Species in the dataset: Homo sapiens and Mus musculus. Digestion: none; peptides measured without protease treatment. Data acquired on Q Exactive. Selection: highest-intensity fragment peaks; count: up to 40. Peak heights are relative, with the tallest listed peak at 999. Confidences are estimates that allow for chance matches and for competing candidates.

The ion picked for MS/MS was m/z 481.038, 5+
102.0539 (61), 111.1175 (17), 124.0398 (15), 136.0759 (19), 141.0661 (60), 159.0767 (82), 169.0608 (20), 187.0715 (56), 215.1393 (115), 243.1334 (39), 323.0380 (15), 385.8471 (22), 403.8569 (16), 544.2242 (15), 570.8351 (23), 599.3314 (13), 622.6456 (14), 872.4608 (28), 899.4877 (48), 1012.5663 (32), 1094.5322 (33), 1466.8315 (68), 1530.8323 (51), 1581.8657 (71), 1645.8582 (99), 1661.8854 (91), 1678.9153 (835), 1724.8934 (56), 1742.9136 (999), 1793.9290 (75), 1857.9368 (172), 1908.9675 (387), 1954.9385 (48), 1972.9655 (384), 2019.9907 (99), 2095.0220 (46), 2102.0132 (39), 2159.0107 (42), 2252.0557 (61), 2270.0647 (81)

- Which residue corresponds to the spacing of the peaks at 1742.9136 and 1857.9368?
  The spacing of 115.0232 matches aspartate (D), whose residue mass is 115.0269.

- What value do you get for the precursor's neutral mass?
  Evaluating 5 × (m/z − 1.00728) gives 2400.154 Da.

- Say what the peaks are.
  102.05: imm E, 136.08: imm Y, 159.08: internal EG-CO, 169.06: internal EG-H2O, 187.07: internal EG, 215.14: a2, 243.13: b2, 544.22: b5, 570.84: y9²⁺, 899.49: y7, 1012.57: y8, 1466.83: y12-CH4SO, 1530.83: y12, 1581.87: y13-CH4SO, 1645.86: y13, 1678.92: y14-CH4SO, 1724.89: y14-H2O, 1742.91: y14, 1793.93: y15-CH4SO, 1857.94: y15, 1908.97: y16-CH4SO, 1954.94: y16-H2O, 1972.97: y16, 2095.02: y18-CH4SO, 2102.01: y17, 2159.01: y18, 2270.06: y19-H2O

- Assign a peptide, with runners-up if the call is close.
  LEGEDDPDRSM[Oxidation]KLSFRTRAY-[Amidated] - 99%

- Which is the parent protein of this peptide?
  Chromogranin-A (Chga, P26339, Mus musculus), residues 374 to 393.

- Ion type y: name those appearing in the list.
  y7, y8, y9, y12, y13, y14, y15, y16, y17 and y18.

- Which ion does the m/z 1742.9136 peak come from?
  m/z 1742.9136: y14, the last 14 residues (PDRSMKLSFRTRAY), charge 1+.

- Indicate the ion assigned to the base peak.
  That's y14 at m/z 1742.9136, in other words the last 14 residues (PDRSMKLSFRTRAY), charge 1+.